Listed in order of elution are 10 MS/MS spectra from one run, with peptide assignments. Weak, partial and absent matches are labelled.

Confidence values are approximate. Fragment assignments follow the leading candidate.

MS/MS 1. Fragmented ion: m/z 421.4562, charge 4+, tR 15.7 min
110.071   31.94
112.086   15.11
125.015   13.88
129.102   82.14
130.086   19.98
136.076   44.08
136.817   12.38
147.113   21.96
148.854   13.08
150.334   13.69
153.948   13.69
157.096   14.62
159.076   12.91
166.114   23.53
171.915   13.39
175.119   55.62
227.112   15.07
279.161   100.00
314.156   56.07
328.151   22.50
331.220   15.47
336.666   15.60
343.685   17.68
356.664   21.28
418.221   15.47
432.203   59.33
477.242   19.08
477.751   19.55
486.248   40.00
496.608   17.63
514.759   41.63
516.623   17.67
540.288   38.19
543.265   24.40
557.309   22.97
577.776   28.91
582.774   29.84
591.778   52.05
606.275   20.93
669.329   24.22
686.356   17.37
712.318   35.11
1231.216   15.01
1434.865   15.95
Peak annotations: {"y1": 175.119, "y2": 331.220, "y2^2+": 166.114, "y4": 557.309, "y4^2+": 279.161, "y5": 686.356, "y5^2+": 343.685, "y8^2+": 486.248, "y9^2+": 514.759, "y10^2+": 543.265, "y11^2+": 577.776, "b4": 432.203, "b7^2+": 328.151, "b8": 712.318, "b8^2+": 356.664, "y4-NH3": 540.288, "y5-NH3": 669.329, "y8-H2O^2+": 477.242, "b2-NH3": 227.112, "int GV-CO": 129.102, "int GV": 157.096, "R-NH3 immonium": 112.086}
Interpretation: SRMGPS[Dehydrated]GGEGVEPERR (probable, 90%)
Theoretical neutral mass: 1681.7955 Da; Precursor mass error: +0.1 ppm; Order not fixed by the main ion series: S1-G4, E9-V11, P13-E14

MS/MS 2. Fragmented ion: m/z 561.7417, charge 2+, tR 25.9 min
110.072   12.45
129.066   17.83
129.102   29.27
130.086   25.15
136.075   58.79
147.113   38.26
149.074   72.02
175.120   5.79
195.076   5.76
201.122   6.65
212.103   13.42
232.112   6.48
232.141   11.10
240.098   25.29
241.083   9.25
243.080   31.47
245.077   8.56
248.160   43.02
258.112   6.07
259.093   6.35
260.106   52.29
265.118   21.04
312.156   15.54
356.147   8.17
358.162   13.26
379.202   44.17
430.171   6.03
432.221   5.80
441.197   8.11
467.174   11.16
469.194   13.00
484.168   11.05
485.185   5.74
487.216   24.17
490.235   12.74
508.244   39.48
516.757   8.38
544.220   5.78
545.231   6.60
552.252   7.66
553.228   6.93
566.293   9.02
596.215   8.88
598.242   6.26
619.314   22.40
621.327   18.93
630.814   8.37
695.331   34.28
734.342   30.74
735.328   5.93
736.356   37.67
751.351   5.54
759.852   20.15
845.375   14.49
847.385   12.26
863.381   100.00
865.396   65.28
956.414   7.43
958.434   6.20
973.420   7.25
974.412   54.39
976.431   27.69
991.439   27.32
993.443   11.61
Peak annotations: {"y1": 147.113, "y2": 248.160, "y5": 619.314, "y6": 734.342, "y7": 863.381, "y8": 991.439, "b2": 260.106, "y1-H2O": 129.102, "y1-NH3": 130.086, "y7-H2O": 845.375, "y8-H2O": 973.420, "y8-NH3": 974.412, "y8-H2O^2+": 487.216, "b2-NH3": 243.080, "a2": 232.112, "p-NH3^2+": 553.228, "int EDI": 358.162, "int EDIE[Dehydrated]": 469.194}
Interpretation: MQEDIE[Dehydrated]M[Oxidation]TK (likely, 75%); or MQEDIEM[Oxidation]T[Dehydrated]K (unlikely, 10%); or another sequence or form (unlikely, 15%)
The doubt is over which residue is modified.

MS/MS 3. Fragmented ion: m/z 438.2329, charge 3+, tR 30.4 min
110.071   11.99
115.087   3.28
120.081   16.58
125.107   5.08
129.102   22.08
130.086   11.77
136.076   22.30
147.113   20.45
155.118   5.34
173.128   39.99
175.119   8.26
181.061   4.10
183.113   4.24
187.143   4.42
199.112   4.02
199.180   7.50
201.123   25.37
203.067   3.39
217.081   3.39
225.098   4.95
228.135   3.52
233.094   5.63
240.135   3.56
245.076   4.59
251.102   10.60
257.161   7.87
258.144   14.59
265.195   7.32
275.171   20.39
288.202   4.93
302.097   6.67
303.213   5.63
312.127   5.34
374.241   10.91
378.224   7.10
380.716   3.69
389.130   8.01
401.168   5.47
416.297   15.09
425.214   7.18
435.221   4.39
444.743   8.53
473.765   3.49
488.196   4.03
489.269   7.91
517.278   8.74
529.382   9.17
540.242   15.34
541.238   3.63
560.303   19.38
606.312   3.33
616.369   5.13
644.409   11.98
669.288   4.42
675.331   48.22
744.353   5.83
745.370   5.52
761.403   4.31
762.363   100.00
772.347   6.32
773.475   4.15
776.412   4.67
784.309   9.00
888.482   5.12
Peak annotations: {"y1": 147.113, "y2": 303.213, "y3": 416.297, "y4": 529.382, "y4^2+": 265.195, "y5": 644.409, "y7": 888.482, "y7^2+": 444.743, "b3": 312.127, "b4": 425.214, "b5": 540.242, "b6": 669.288, "b7": 784.309, "y1-H2O": 129.102, "y1-NH3": 130.086, "y6-H2O^2+": 378.224, "b2-H2O": 225.098}
Interpretation: QNS[Dehydrated]LDEDLIRK (likely, 75%); or QNSLDE[Dehydrated]DLIRK (unlikely, 5%); or another sequence or form (unlikely, 20%)
The doubt is over which residue is modified.

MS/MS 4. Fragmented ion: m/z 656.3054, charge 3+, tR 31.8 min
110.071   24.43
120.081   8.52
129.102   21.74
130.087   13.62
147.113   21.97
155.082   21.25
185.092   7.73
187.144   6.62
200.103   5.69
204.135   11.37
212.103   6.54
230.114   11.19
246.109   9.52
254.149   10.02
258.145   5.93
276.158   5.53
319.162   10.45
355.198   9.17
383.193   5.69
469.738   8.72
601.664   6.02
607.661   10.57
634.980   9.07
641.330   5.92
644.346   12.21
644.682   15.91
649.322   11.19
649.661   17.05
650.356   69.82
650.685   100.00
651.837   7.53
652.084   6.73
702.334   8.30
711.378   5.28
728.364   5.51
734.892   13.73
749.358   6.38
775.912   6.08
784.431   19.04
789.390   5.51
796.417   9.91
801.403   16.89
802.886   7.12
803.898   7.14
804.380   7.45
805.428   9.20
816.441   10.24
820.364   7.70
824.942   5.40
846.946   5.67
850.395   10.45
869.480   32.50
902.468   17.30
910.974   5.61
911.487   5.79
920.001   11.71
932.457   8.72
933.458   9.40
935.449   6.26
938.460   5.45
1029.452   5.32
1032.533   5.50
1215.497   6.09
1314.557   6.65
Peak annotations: {"y1": 147.113, "y2": 276.158, "y7": 820.364, "y10": 1215.497, "y11": 1314.557, "y17^2+": 935.449, "b2": 155.082, "b3": 254.149, "b4": 355.198, "y1-H2O": 129.102, "y1-NH3": 130.087, "y2-H2O": 258.145, "H immonium": 110.071}
Interpretation: PGVTQAVVEEHC[Carbamidomethyl]ASPEEK (probable, 90%)
Theoretical neutral mass: 1965.9102 Da; Precursor mass error: -8.0 ppm; Order not fixed by the main ion series: Q5-V7, E9-H11, C12-E16
Likely also present: RGQTC[Carbamidomethyl]VVHYTGM[Oxidation]LEDGK, 3+, precursor 656.31. Ions: y2 204.135, y3 319.162, b6 702.334, b7 801.403, b8 938.460, y9 1029.452

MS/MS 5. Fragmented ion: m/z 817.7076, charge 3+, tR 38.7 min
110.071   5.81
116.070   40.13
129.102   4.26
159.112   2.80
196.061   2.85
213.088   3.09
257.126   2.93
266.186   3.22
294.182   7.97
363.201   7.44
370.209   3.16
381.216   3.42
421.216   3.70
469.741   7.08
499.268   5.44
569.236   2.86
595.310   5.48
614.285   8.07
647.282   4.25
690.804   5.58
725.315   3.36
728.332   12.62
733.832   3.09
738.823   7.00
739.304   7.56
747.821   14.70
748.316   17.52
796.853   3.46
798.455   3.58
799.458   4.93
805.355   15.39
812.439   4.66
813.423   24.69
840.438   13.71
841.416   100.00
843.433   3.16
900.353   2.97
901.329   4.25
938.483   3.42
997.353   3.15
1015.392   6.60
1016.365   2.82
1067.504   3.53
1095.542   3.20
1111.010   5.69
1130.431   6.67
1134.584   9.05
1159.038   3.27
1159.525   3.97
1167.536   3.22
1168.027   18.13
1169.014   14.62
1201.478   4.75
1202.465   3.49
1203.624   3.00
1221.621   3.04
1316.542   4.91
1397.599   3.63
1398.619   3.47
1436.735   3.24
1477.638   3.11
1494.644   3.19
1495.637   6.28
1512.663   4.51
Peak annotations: no assignments
Interpretation: no reliable match

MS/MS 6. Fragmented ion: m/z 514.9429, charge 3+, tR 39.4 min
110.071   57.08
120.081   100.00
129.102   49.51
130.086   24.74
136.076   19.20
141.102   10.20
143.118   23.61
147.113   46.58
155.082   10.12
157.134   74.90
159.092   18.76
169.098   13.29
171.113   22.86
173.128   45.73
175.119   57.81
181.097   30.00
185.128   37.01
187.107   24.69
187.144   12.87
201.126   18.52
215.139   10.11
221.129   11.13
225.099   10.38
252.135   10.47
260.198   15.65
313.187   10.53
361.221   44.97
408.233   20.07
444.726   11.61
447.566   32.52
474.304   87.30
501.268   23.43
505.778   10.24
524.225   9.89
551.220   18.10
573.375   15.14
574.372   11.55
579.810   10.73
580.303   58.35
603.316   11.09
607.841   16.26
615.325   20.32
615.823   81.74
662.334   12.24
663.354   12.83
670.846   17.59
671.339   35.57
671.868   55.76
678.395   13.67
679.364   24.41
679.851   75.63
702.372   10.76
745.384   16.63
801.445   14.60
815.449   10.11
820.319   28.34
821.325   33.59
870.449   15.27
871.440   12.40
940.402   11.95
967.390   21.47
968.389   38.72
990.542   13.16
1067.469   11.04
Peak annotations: {"y1": 175.119, "y7^2+": 444.726, "y8^2+": 501.268, "y10^2+": 580.303, "y11^2+": 615.823, "y12^2+": 679.851, "b2": 185.128, "b3": 313.187, "y12-H2O^2+": 670.846, "y12-NH3^2+": 671.339, "a2": 157.134, "W immonium": 159.092}
Interpretation: ALQASALN[Deamidated]AWRGQR (likely, 70%); or ALQASALNAWRGQ[Deamidated]R (unlikely, 25%)
The doubt is over which residue is modified.

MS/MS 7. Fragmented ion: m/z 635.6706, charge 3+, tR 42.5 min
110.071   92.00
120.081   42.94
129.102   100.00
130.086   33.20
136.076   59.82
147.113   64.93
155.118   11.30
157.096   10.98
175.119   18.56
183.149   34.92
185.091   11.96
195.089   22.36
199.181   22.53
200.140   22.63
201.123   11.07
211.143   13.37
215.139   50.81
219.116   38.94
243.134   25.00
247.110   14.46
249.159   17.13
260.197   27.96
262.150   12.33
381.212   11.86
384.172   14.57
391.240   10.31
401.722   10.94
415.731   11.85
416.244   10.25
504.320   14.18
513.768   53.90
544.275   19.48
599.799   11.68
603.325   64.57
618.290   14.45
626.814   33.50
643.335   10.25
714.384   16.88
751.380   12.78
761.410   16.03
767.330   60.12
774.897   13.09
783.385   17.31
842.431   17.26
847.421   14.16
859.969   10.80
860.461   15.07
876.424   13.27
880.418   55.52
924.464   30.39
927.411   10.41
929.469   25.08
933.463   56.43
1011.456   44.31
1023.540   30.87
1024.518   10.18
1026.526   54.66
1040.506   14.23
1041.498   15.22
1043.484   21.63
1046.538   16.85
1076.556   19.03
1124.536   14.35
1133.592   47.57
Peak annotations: {"y1": 147.113, "y6": 761.410, "y6^2+": 381.212, "y8": 933.463, "y9": 1046.538, "y13^2+": 783.385, "y14^2+": 847.421, "b2": 211.143, "y1-H2O": 129.102, "y1-NH3": 130.086, "y13-CH4SO^2+": 751.380, "a2": 183.149, "F immonium": 120.081}
Interpretation: PIKPM[Oxidation]QFLGDEETVRK isolated at M+1 (probable, 85%); or another sequence or form (unlikely, 15%)
Theoretical neutral mass: 1902.9873 Da; Order not fixed by the main ion series: P1-I2, P4-F7, G9-D10, E11-R15

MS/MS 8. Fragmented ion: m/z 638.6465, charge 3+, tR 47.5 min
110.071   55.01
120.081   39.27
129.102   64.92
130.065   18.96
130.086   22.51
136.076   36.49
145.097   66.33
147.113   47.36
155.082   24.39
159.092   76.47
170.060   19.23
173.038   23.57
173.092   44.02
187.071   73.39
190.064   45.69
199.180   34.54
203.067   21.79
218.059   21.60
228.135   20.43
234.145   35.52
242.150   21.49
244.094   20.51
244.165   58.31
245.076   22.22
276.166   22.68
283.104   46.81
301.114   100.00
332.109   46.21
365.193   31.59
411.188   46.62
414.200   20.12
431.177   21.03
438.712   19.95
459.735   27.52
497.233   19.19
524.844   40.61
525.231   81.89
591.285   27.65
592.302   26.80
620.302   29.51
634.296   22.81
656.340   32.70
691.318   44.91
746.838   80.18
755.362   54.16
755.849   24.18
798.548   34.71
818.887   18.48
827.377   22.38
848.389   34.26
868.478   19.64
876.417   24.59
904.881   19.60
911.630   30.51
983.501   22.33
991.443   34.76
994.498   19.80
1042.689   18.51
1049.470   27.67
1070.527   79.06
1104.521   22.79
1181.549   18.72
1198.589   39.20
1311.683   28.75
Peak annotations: {"y1": 147.113, "y2": 244.165, "y8": 868.478, "y9": 983.501, "y10": 1070.527, "y11": 1198.589, "y12": 1311.683, "y12^2+": 656.340, "b2": 173.092, "y1-H2O": 129.102, "y1-NH3": 130.086, "y11-NH3^2+": 591.285, "b2-H2O": 155.082, "b8-NH3": 827.377, "a2": 145.097, "int SDE": 332.109, "int SDEV": 431.177, "H immonium": 110.071}
Interpretation: ATSDEVLQSDLSAHCIPK (probable, 90%)
Theoretical neutral mass: 1912.9200 Da; Precursor mass error: -1.2 ppm; Order not fixed by the main ion series: A1-T2, S3-V6, L11-I16

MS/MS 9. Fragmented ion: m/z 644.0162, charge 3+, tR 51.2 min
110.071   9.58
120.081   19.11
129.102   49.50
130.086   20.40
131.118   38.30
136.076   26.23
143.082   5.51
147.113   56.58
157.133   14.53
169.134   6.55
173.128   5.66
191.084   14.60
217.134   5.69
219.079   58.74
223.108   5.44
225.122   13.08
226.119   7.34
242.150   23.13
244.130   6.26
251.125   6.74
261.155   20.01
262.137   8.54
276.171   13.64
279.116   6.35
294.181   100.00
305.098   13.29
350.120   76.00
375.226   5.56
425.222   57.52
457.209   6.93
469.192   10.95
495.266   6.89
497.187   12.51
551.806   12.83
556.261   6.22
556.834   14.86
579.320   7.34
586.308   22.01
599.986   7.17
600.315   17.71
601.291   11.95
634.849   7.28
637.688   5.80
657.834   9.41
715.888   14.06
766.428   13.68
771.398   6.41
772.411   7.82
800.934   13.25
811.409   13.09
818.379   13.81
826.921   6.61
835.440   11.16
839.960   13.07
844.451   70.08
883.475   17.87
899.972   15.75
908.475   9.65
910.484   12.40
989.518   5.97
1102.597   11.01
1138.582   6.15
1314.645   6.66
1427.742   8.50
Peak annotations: {"y1": 147.113, "y2": 261.155, "y11^2+": 715.888, "y13^2+": 800.934, "y14^2+": 844.451, "y15^2+": 908.475, "b2": 242.150, "y1-H2O": 129.102, "y1-NH3": 130.086, "y2-NH3": 244.130, "y14-H2O^2+": 835.440, "y15-NH3^2+": 899.972, "b2-NH3": 225.122, "H immonium": 110.071, "F immonium": 120.081}
Interpretation: LQSGIC[Carbamidomethyl]HLFRETLINK isolated at M+1 (probable, 90%)
Theoretical neutral mass: 1928.0302 Da; Order not fixed by the main ion series: G4-I5, C6-I14

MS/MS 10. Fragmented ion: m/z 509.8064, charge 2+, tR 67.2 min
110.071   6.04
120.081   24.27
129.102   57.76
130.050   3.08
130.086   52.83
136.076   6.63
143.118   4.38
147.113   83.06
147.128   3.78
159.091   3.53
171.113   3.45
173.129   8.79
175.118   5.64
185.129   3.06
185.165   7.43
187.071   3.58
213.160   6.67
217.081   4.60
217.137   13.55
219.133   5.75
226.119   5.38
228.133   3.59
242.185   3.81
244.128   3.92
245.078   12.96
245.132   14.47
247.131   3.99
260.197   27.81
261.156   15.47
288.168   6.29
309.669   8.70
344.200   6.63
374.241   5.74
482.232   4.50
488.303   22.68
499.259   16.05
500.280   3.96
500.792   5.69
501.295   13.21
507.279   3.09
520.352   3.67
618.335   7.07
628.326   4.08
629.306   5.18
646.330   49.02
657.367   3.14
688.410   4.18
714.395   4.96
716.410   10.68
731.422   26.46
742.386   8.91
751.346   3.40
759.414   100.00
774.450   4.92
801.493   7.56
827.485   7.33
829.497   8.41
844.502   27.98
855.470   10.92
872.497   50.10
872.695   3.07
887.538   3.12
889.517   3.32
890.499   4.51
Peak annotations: {"y1": 147.113, "y2": 260.197, "y4": 520.352, "b2": 228.133, "b4": 499.259, "b5": 646.330, "b6": 759.414, "b7": 872.497, "y1-H2O": 129.102, "y1-NH3": 130.086, "y2-H2O": 242.185, "y6-NH3": 774.450, "y7-NH3": 887.538, "b4-NH3": 482.232, "b5-H2O": 628.326, "b5-NH3": 629.306, "b6-NH3": 742.386, "b7-NH3": 855.470, "a5": 618.335, "a6": 731.422, "a7": 844.502, "p-NH3^2+": 501.295, "int FLL": 374.241, "F immonium": 120.081}
Interpretation: [Carbamyl]-ALRDFLLK (probable, 90%)
Theoretical neutral mass: 1017.5971 Da; Precursor mass error: +1.1 ppm; Order not fixed by the main ion series: A1-L2, R3-D4

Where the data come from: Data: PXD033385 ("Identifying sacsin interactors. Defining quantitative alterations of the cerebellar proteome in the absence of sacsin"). Organisms in this study: Homo sapiens and Mus musculus. Conditions of this sample: strain: C57BL/6; material: cerebellum; genotype: wild type; extract: whole tissue lysate (8 M urea); method: Orbitrap Exploris 480. Enzymatic digestion was performed using trypsin. Spectra were acquired by HCD fragmentation.